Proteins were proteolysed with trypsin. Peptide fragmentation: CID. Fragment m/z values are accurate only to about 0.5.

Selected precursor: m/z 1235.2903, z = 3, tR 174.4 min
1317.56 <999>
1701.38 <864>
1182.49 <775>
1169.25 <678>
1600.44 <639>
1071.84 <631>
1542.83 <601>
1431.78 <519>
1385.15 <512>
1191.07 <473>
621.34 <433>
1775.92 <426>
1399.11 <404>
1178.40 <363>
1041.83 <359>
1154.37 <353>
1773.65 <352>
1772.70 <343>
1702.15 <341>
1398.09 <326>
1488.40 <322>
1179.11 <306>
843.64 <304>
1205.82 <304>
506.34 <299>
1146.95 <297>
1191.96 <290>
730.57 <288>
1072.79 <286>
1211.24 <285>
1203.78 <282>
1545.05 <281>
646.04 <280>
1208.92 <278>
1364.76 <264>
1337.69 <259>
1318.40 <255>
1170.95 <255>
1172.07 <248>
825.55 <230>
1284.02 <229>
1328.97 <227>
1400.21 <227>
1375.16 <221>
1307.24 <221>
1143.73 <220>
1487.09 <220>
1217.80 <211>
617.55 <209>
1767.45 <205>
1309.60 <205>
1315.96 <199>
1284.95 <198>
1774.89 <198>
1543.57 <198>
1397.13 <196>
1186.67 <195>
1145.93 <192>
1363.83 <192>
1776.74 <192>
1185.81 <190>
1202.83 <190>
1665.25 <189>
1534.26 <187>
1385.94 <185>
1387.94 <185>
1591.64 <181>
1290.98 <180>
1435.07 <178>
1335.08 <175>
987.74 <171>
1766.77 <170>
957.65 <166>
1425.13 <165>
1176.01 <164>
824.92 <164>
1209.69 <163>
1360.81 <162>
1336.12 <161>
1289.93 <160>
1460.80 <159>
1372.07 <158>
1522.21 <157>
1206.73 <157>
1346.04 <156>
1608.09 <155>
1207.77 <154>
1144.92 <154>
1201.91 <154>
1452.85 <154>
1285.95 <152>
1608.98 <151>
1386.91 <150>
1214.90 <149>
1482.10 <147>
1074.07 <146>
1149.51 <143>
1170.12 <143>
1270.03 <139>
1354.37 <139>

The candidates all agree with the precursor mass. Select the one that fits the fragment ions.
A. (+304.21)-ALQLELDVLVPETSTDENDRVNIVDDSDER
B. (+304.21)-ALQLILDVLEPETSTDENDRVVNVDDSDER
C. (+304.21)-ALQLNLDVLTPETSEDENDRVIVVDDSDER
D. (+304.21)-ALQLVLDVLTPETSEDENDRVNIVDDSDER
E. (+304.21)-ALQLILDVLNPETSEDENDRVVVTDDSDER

E, peptide (+304.21)-ALQLILDVLNPETSEDENDRVVVTDDSDER. Totals of matched b and y ions: 12 for A, 16 for B, 15 for C, 10 for D and 20 for E.

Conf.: near certain, 99%
Peak assignments:
| m/z | ion |
|---|---|
| 506.34 | y4 |
| 617.55 | b3 |
| 621.34 | y5 |
| 646.04 | y11++ |
| 730.57 | b4 |
| 843.64 | b5 |
| 1071.84 | b7 |
| 1072.79 | b7 isotope |
| 1154.37 | y20++ |
| 1170.95 | b8 |
| 1211.24 | y21++ |
| 1284.02 | b9 |
| 1284.95 | b9 isotope |
| 1317.56 | y23++ |
| 1385.15 | b22++ |
| 1398.09 | b10 |
| 1665.25 | y29++ |